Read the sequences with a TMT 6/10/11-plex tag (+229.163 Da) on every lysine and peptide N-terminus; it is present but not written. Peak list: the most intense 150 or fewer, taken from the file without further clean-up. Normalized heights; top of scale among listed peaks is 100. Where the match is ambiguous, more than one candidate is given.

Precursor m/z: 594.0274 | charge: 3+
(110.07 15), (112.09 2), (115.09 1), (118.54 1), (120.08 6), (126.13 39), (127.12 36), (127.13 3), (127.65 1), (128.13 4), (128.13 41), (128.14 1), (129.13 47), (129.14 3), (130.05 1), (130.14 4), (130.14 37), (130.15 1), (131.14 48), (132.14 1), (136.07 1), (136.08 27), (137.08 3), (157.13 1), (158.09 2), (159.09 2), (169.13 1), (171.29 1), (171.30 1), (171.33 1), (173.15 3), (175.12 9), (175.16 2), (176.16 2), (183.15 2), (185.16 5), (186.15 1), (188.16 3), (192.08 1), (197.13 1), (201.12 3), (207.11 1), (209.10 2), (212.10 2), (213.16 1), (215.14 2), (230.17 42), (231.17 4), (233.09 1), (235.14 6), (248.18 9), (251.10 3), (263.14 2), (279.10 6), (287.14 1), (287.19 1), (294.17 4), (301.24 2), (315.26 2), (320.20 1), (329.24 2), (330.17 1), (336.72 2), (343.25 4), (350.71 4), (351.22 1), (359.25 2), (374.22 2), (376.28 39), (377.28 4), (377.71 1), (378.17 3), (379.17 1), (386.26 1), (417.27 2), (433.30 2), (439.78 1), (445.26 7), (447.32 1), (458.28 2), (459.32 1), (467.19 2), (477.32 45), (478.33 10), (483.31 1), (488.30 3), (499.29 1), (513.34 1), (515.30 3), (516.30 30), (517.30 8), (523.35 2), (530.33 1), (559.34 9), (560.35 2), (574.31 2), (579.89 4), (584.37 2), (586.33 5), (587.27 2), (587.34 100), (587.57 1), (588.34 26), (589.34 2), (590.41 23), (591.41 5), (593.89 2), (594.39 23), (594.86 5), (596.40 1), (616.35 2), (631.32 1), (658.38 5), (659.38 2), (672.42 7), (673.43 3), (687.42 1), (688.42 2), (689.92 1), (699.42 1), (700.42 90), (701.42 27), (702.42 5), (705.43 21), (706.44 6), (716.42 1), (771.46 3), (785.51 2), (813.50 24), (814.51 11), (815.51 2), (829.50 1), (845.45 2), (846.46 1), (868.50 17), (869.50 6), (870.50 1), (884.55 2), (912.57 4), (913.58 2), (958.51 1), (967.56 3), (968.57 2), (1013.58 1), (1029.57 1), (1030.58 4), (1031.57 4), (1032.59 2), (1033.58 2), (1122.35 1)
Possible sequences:
* GSAAAIIVYDITK | confident, 99%
PTMs: only the fixed ones | Molecular formula: C76[13C]8H140N16[15N]2O23 | Intensity explained: 82% | Bond coverage: 12 of 12 | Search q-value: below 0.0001 | From protein: Ras-related protein Rab-22A (RAB22A, Q9UL26) | Residues: 77-89 | Species: Homo sapiens | Observed mass: 1779.060 Da | Stretches of unproven order: none
Annotation: y1 (376.28), y2 (477.32), y3 (590.41), y4 (705.43), y5 (868.50), y6 (967.56), b1 (287.19), b2 (374.22), b3 (445.26), b4 (516.30), b5 (587.34), b6 (700.42), b7 (813.50), b8 (912.57), y1-NH3 (359.25), y2-H2O (459.32), y4-H2O (687.42), a3 (417.27), a4 (488.30), a5 (559.34), a6 (672.42), a7 (785.51), int. IV-CO (185.16), int. IT-H2O (197.13), int. IV (213.16), int. IT (215.14), int. VY-CO (235.14), int. YD-CO (251.10), int. VY (263.14), int. YD (279.10), int. DIT (330.17), int. VYD (378.17), imm. Y (136.08), cleaved tag (230.17), tag reporter (126.13), tag reporter (127.12), tag reporter (127.13), tag reporter (128.13), tag reporter (128.13), tag reporter (128.14), tag reporter (129.13), tag reporter (129.14), tag reporter (130.14), tag reporter (130.14), tag reporter (130.15), tag reporter (131.14), tag reporter isotope (132.14), imm. Y isotope (137.08), cleaved tag isotope (231.17), y1 isotope (377.28), int. VYD isotope (379.17), y2 isotope (478.33), b4 isotope (517.30), a5 isotope (560.35), b5 isotope (588.34), b5 2nd isotope (589.34), y3 isotope (591.41), a6 isotope (673.43), b6 isotope (701.42), b6 2nd isotope (702.42), y4 isotope (706.44), b7 isotope (814.51), b7 2nd isotope (815.51), y5 isotope (869.50), y5 2nd isotope (870.50), b8 isotope (913.58), y6 isotope (968.57)
Likely interfering peptide: LWELLER (2+, m/z 594.35): y1 (175.12), y4 (530.33), b3 (658.38), y5 (659.38), b4 (771.46), y6 (845.45), b6 (1013.58)

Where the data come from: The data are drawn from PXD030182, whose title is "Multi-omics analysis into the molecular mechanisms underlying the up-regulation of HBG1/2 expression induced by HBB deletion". Sample organism: Homo sapiens. Sample details: strain: HUDEP2; material: cells; mixed conditions: wild type and HBB knockout. The enzyme used for digestion was trypsin. The measurements used LTQ Orbitrap as the mass spectrometer and HCD for fragmentation.